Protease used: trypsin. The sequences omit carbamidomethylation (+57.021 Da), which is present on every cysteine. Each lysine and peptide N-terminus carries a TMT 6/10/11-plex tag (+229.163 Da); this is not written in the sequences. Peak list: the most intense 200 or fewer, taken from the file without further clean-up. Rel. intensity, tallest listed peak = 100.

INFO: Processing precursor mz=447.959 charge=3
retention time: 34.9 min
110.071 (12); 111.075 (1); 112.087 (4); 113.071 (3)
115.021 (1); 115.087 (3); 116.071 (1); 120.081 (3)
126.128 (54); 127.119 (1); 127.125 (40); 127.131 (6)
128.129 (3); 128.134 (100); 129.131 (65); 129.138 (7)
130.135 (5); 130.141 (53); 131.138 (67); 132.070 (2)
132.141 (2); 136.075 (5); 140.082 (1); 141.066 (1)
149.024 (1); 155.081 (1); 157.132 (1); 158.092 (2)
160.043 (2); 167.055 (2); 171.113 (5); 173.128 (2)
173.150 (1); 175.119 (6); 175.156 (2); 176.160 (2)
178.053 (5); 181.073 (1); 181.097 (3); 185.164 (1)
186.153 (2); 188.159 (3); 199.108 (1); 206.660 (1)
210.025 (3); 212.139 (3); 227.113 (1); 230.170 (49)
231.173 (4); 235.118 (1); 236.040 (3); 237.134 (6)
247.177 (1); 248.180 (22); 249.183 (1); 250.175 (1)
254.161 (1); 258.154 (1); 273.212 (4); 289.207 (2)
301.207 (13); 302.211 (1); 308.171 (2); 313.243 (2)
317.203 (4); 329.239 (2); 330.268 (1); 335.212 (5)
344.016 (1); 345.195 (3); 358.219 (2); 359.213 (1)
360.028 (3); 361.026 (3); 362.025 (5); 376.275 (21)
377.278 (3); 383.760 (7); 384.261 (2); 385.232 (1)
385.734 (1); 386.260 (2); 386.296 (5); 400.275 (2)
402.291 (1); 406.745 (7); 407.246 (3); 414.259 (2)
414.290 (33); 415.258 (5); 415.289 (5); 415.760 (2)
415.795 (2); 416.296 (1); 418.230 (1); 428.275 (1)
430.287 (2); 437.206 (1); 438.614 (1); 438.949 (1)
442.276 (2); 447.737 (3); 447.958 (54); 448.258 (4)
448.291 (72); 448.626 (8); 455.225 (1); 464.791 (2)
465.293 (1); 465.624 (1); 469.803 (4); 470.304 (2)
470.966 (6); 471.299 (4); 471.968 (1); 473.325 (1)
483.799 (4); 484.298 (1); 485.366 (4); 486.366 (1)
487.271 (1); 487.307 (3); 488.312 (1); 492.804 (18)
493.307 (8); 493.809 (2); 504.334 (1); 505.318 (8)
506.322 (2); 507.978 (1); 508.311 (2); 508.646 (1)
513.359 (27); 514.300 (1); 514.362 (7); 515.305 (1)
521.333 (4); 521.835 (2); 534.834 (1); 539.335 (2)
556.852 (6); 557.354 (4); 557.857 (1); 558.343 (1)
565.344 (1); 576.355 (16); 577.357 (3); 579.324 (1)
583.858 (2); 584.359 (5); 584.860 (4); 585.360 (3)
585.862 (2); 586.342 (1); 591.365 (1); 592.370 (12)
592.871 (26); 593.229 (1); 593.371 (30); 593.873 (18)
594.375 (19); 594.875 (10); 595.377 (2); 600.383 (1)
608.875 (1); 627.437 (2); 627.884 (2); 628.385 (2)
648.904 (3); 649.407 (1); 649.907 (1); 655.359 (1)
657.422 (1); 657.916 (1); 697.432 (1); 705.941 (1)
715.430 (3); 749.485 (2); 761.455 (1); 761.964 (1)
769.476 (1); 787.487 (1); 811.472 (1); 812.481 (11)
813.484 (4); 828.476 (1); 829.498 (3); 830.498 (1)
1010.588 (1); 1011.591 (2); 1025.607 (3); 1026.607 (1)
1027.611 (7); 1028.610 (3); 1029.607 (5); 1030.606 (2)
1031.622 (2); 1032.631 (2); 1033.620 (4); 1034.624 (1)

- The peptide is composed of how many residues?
  Residue count: 8.

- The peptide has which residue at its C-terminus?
  Lysine, i.e. K.

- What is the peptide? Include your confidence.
  ALVPRAEK
Reliability: 99%
Alternative assignments: none

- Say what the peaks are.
  376.28,y1
505.32,y2
576.36,y3
415.26,y5++
464.79,y6++
521.33,y7++
301.21,b1
414.29,b2
513.36,b3
383.76,b5++
483.80,b7++
487.31,y2-H2O
558.34,y3-H2O
715.43,y4-NH3
358.22,y4-NH3++
812.48,y5-NH3
406.75,y5-NH3++
749.49,b5-NH3
273.21,a1
386.30,a2
485.37,a3
447.96,precursor+++
112.09,immonium R-NH3
230.17,tag ion
126.13,tag reporter
127.12,tag reporter
127.13,tag reporter
127.13,tag reporter
128.13,tag reporter
128.13,tag reporter
129.13,tag reporter
129.14,tag reporter
130.14,tag reporter
130.14,tag reporter
131.14,tag reporter
132.14,tag reporter isotope
231.17,tag ion isotope
302.21,b1 isotope
377.28,y1 isotope
384.26,b5++ isotope
407.25,y5-NH3++ isotope
415.76,y5++ isotope
448.29,precursor+++ isotope
448.63,precursor+++ 2nd isotope
465.29,y6++ isotope
484.30,b7++ isotope
486.37,a3 isotope
488.31,y2-H2O isotope
506.32,y2 isotope
514.36,b3 isotope
521.84,y7++ isotope
577.36,y3 isotope
813.48,y5-NH3 isotope

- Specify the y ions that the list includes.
  y1, y2, y3, y5, y6 and y7.